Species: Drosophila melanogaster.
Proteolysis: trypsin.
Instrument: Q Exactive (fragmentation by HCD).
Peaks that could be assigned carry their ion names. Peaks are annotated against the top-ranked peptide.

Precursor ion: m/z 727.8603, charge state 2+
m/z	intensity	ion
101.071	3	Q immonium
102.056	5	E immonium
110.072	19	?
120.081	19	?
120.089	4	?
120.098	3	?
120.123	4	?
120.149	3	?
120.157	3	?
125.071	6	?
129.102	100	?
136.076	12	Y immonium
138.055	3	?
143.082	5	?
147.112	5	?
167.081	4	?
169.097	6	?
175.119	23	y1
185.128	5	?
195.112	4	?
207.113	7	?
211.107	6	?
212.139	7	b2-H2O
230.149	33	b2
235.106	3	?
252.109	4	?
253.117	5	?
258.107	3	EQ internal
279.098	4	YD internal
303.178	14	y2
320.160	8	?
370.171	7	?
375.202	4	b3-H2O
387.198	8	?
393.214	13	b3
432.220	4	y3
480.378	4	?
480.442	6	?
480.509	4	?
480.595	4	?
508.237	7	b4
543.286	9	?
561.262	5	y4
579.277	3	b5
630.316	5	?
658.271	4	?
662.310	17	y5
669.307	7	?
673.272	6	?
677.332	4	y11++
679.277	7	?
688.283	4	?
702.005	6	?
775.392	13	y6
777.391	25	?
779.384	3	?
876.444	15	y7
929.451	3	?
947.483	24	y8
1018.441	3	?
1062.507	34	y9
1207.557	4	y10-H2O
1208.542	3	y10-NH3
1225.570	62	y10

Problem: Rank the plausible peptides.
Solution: TKYDATLTEEQR (very high, 99%)

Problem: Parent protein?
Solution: Mitochondrial transcription factor A, isoform B (TFAM, Q86BR8), residues 143 to 154.